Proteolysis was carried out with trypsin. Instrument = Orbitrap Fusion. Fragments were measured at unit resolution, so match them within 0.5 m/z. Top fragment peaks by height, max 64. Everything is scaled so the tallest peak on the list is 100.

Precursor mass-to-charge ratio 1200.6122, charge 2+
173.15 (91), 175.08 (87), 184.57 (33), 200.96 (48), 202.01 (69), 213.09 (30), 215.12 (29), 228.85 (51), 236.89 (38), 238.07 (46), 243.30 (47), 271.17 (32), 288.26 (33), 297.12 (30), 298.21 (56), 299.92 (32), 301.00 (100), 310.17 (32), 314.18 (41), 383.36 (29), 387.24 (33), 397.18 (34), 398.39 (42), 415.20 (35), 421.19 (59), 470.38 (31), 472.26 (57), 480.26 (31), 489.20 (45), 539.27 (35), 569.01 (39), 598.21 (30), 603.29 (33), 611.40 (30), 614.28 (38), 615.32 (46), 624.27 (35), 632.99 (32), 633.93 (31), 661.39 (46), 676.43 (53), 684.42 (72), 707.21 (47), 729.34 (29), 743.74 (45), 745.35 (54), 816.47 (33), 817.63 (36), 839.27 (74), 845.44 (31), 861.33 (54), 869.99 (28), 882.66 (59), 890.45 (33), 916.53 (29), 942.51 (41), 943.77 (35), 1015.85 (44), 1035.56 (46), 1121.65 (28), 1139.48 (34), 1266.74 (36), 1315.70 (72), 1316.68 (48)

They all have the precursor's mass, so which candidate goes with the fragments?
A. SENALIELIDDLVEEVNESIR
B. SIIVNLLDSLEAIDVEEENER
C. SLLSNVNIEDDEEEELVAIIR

Answer: C

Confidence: secure
Fragment matches: 175.08 y1, 288.26 y2, 472.26 y4, 684.42 y6, 942.51 y8, 1315.70 y11, 200.96 b2, 314.18 b3, 614.28 b6, 297.12 b3-NH3, 173.15 a2, 383.36 y3-H2O or b4-H2O, 1316.68 y11 isotope